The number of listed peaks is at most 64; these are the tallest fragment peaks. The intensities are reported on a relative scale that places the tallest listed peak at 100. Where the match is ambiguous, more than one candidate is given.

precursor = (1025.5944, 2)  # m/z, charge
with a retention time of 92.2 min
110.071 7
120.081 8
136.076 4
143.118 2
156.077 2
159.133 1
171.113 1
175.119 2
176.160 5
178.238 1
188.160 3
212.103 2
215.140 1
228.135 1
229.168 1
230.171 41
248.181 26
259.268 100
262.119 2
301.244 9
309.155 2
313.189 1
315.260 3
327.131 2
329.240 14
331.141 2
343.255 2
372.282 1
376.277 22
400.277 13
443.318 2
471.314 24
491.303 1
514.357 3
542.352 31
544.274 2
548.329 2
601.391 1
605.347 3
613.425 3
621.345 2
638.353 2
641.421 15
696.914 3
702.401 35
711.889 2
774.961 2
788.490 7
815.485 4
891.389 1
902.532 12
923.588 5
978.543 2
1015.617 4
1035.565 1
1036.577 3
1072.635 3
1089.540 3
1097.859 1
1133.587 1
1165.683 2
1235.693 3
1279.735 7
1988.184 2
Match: [TMT6plex]-VAAAVFNLGYLPGGDK[TMT6plex], high
Modifications: a TMT 6/10/11-plex tag on the N-terminus and a TMT 6/10/11-plex tag on K16
Calculated mass: 2049.1665 Da
Precursor error: +3.8 ppm
Matched intensity: 58%
Cleavages seen: 15 of 15
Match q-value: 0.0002
Order taken from the database: none
Marked peaks: immonium F (120.081), immonium Y (136.076), internal AV-CO (143.118), internal AV (171.113), internal PGG (212.103), internal NL (228.135), whole tag (230.171), internal FN (262.119), a1 (301.244), internal AAAV (313.189), internal PGGD (327.131), b1 (329.240), a2 (372.282), y1 (376.277), b2 (400.277), a3 (443.318), b3 (471.314), y2 (491.303), a4 (514.357), b4 (542.352), y3 (548.329), y4 (605.347), a5 (613.425), b5 (641.421), y5 (702.401), b6 (788.490), y6 (815.485), b7 (902.532), y7 (978.543), b8 (1015.617), y8 (1035.565), b9 (1072.635), b10 (1235.693)

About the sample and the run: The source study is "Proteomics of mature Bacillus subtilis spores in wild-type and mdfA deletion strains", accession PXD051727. Material from Bacillus subtilis PY79 was analysed. Experimental condition: strain: PY79; material: mature spores; extract: high pH reversed-phase peptide fraction; fraction: 7. Digestion was done with trypsin. Spectra were acquired on Orbitrap Fusion.